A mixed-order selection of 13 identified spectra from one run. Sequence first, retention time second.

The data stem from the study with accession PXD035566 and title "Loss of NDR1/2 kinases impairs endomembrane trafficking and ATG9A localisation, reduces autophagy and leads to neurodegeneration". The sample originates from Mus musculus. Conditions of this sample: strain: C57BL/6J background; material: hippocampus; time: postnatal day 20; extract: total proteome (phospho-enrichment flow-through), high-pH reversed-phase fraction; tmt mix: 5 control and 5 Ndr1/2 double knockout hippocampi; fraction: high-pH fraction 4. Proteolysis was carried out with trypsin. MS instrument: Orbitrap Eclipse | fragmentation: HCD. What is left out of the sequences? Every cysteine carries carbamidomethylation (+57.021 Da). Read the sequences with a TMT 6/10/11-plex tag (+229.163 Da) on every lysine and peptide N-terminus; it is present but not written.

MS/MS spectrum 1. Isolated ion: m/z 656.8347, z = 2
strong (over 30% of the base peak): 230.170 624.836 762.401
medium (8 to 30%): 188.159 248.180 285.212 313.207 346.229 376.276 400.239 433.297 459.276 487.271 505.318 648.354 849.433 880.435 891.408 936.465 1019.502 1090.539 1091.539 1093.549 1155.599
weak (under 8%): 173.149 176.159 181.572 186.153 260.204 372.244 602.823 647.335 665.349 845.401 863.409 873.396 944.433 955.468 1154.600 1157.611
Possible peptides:
1. M[+15.9949]SSPCEK (very strong, 99%)
Labelled peaks:
whole tag: 230.170
y_1: 376.276
b_2-CH4SO: 400.239
b_3-CH4SO: 487.271
y_2: 505.318
parent-CH4SO 2+: 624.836
y_3-H2O: 647.335
y_3: 665.349
y_4: 762.401
y_5: 849.433
b_6-CH4SO: 873.396
y_6: 936.465
Recorded at 27.2 min

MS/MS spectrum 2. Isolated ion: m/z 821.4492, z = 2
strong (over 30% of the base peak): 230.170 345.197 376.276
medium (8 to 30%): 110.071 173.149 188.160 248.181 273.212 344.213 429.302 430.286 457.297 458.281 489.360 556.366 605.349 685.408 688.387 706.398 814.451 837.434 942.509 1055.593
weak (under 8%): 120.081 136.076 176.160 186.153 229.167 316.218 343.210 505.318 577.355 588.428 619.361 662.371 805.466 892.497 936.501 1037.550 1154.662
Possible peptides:
1. DIFTVSMNEK (very strong, 99%)
Labelled peaks:
Imm-F: 120.081
whole tag: 230.170
b_1: 345.197
y_1: 376.276
a_2: 430.286
b_2: 458.281
y_2: 505.318
a_3: 577.355
b_3: 605.349
y_3: 619.361
b_4-H2O: 688.387
b_4: 706.398
b_5: 805.466
y_5: 837.434
b_6: 892.497
y_6: 936.501
y_7: 1037.550
Probably mixed in: NIVEEQLVLK/2 at m/z 822.01, with b_2 457.297, y_2 489.360, b_3 556.366, y_3 588.428, b_4 685.408, b_5 814.451, b_6 942.509, b_7 1055.593, b_8 1154.662
Recorded at 104.4 min

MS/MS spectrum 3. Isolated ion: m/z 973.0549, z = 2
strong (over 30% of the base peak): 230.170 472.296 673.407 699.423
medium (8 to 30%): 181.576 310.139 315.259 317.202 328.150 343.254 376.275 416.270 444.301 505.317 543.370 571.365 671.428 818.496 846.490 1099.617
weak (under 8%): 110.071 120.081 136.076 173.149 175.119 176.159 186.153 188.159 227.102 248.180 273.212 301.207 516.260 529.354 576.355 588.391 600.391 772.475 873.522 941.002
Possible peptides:
1. IEVQFPETVPAEK (very strong, 99%)
Labelled peaks:
Imm-F: 120.081
int. PE: 227.102
whole tag: 230.170
int. PET-H2O: 310.139
a_1: 315.259
int. PET: 328.150
b_1: 343.254
y_1: 376.275
a_2: 444.301
b_2: 472.296
y_2: 505.317
a_3: 543.370
b_3: 571.365
y_3: 576.355
a_4: 671.428
y_4: 673.407
b_4: 699.423
y_5: 772.475
a_5: 818.496
b_5: 846.490
y_6: 873.522
y_8: 1099.617
Recorded at 110.2 min

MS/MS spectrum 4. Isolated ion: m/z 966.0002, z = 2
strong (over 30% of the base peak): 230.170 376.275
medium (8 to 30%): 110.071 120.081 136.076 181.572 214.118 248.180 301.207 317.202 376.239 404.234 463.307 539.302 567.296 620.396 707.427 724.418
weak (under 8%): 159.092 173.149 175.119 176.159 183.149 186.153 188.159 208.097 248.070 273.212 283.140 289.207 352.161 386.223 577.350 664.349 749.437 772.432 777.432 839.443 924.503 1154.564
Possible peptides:
1. SSYPIWEDFNSK (very strong, 99%)
Labelled peaks:
Imm-F: 120.081
Imm-Y: 136.076
Imm-W: 159.092
whole tag: 230.170
a_1: 289.207
b_1: 317.202
a_2: 376.239
y_1: 376.275
b_2-H2O: 386.223
b_2: 404.234
y_2: 463.307
a_3: 539.302
b_3: 567.296
y_3: 577.350
b_4: 664.349
y_4: 724.418
a_5: 749.437
b_5: 777.432
y_5: 839.443
y_7: 1154.564
Recorded at 114.7 min

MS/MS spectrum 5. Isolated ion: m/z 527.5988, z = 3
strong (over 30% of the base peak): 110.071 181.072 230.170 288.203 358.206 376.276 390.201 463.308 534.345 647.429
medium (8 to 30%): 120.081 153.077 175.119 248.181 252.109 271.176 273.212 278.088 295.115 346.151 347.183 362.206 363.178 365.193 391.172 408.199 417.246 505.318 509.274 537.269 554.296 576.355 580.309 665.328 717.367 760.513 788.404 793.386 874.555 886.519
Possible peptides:
1. CFQQAHYEIR (very strong, 99%)
Labelled peaks:
Imm-H: 110.071
Imm-F: 120.081
y_1: 175.119
whole tag: 230.170
y_2-NH3: 271.176
y_2: 288.203
a_1: 362.206
b_1: 390.201
y_3: 417.246
a_2: 509.274
b_2: 537.269
y_4: 580.309
b_3: 665.328
y_5: 717.367
y_6: 788.404
b_4: 793.386
Recorded at 45.7 min

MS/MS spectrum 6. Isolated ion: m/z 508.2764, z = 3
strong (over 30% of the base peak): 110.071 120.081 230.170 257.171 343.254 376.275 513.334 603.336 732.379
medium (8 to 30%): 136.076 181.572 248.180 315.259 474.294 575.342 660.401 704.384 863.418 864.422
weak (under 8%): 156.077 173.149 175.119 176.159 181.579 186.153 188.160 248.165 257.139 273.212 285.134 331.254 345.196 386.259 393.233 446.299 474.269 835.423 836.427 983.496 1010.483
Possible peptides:
1. IMEEMFHK (very strong, 99%)
Labelled peaks:
Imm-H: 110.071
Imm-F: 120.081
whole tag: 230.170
int. FH-CO: 257.139
y_2 2+: 257.171
int. FH: 285.134
a_1: 315.259
b_1: 343.254
y_1: 376.275
a_2: 446.299
b_2: 474.294
y_2: 513.334
a_3: 575.342
b_3: 603.336
y_3: 660.401
a_4: 704.384
b_4: 732.379
a_5: 835.423
b_5: 863.418
b_6: 1010.483
Recorded at 94.7 min

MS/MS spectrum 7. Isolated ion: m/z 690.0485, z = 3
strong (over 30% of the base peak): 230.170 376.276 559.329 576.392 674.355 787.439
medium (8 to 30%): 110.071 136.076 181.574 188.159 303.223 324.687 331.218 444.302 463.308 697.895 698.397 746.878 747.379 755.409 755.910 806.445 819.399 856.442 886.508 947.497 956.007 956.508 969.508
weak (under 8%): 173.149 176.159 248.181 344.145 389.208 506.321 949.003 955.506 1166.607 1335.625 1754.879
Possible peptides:
1. TLDDIVGRYDDLSK (very strong, 99%)
Labelled peaks:
Imm-Y: 136.076
whole tag: 230.170
a_1: 303.223
b_1: 331.218
int. LDD: 344.145
y_1: 376.276
b_2: 444.302
y_2: 463.308
b_3: 559.329
y_3: 576.392
b_4: 674.355
y_10 2+: 697.895
y_10 2+ isotope: 698.397
b_11 2+: 746.878
b_11 2+ isotope: 747.379
y_11 2+: 755.409
y_11 2+ isotope: 755.910
b_5: 787.439
y_5: 806.445
b_6: 886.508
y_6: 969.508
Recorded at 109.4 min

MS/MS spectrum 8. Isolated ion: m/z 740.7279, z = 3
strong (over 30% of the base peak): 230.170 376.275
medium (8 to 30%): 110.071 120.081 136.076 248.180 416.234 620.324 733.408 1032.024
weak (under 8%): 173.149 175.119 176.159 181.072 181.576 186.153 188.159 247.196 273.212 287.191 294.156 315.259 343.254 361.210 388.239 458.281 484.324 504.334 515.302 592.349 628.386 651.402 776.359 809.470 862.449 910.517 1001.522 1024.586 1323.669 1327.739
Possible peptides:
1. GEFGLERYETGTFQK (very strong, 99%)
Labelled peaks:
Imm-F: 120.081
Imm-Y: 136.076
whole tag: 230.170
b_1: 287.191
y_1: 376.275
a_2: 388.239
b_2: 416.234
y_2: 504.334
b_4: 620.324
y_3: 651.402
b_5: 733.408
y_5: 809.470
b_6: 862.449
y_6: 910.517
b_7-NH3: 1001.522
Recorded at 89.9 min

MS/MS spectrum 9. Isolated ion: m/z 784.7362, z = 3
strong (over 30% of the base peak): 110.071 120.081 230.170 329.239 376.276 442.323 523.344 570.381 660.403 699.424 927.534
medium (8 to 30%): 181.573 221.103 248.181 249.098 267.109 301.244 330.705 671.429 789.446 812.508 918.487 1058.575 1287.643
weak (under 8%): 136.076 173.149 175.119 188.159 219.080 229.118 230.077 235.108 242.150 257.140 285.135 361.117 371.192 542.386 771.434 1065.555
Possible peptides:
1. VLQELDMNDFEEHFK (very strong, 99%)
Labelled peaks:
Imm-H: 110.071
Imm-F: 120.081
int. LD: 229.118
int. ND: 230.077
whole tag: 230.170
int. LQ: 242.150
int. EH-H2O: 249.098
int. HF-CO: 257.140
int. EH: 267.109
int. HF: 285.135
a_1: 301.244
b_1: 329.239
y_3 2+: 330.705
int. DMN: 361.117
int. LQE: 371.192
y_1: 376.276
b_2: 442.323
y_2: 523.344
a_3: 542.386
b_3: 570.381
y_3: 660.403
a_4: 671.429
b_4: 699.424
y_4-H2O: 771.434
y_4: 789.446
b_5: 812.508
y_5: 918.487
b_6: 927.534
b_7: 1058.575
y_6: 1065.555
b_9: 1287.643
Recorded at 129.7 min

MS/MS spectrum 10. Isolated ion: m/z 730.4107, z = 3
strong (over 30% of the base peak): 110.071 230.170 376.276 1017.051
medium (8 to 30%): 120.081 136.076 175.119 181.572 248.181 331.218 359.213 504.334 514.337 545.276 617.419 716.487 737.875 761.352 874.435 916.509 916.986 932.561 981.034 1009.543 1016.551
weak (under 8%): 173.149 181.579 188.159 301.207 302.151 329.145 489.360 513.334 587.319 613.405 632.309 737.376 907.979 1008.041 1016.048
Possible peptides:
1. EGESELNRISEVLQK (very strong, 99%)
Labelled peaks:
whole tag: 230.170
a_1: 331.218
b_1: 359.213
y_1: 376.276
y_2: 504.334
b_3: 545.276
y_3: 617.419
b_4: 632.309
y_4: 716.487
b_11 2+: 737.376
b_11 2+ isotope: 737.875
b_5: 761.352
b_6: 874.435
y_6: 932.561
Recorded at 103.5 min

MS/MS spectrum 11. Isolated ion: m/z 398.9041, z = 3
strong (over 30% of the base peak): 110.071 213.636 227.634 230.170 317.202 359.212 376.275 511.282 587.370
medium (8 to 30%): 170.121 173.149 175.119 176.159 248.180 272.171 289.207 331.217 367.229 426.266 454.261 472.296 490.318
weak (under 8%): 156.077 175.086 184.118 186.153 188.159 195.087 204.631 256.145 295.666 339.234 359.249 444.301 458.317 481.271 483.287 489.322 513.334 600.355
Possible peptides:
1. SHGPPNK (very strong, 99%)
Labelled peaks:
Imm-H: 110.071
int. HG: 195.087
b_2 2+: 227.634
whole tag: 230.170
b_3 2+: 256.145
a_1: 289.207
b_4-H2O 2+: 295.666
b_1: 317.202
y_1-NH3: 359.249
y_1: 376.275
a_2: 426.266
b_2: 454.261
a_3: 483.287
y_2: 490.318
b_3: 511.282
y_3: 587.370
Recorded at 22.7 min

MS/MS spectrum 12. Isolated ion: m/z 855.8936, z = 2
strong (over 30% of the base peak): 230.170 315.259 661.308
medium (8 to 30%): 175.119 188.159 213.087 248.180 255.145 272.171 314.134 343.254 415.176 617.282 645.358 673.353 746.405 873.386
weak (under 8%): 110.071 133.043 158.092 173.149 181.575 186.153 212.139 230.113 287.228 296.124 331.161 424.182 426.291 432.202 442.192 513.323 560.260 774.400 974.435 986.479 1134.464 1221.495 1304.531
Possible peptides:
1. IM[+15.9949]SCTPDTQCPR (very strong, 99%)
Labelled peaks:
Imm-C(cam): 133.043
y_1-NH3: 158.092
y_1: 175.119
int. PD: 213.087
int. TQ: 230.113
whole tag: 230.170
y_2-NH3: 255.145
y_2: 272.171
int. TPD-H2O: 296.124
int. TPD: 314.134
a_1: 315.259
b_1: 343.254
y_3-NH3: 415.176
b_2-CH4SO: 426.291
y_3: 432.202
int. PDTQ: 442.192
b_3-CH4SO: 513.323
y_4: 560.260
y_5: 661.308
b_4-CH4SO: 673.353
b_5-CH4SO: 774.400
y_7: 873.386
y_8: 974.435
b_7-CH4SO: 986.479
y_9: 1134.464
y_10: 1221.495
y_11-CH4SO: 1304.531
Recorded at 38.1 min

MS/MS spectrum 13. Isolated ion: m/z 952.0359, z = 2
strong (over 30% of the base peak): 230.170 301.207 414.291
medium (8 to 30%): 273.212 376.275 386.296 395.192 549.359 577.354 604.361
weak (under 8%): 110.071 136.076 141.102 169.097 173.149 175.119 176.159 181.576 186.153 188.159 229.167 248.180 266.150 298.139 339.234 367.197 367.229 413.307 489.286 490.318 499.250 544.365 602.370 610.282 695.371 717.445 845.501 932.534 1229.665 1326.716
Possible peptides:
1. ALYPPAESQLNNK (very strong, 99%)
Labelled peaks:
Imm-Y: 136.076
int. PA-CO: 141.102
int. PA: 169.097
whole tag: 230.170
int. PPA: 266.150
a_1: 273.212
int. PAE: 298.139
b_1: 301.207
y_1: 376.275
a_2: 386.296
int. PPAE: 395.192
b_2: 414.291
y_2: 490.318
a_3: 549.359
b_3: 577.354
y_3: 604.361
int. PPAESQ: 610.282
y_4: 717.445
y_5: 845.501
y_6: 932.534
y_9: 1229.665
y_10: 1326.716
Recorded at 78.4 min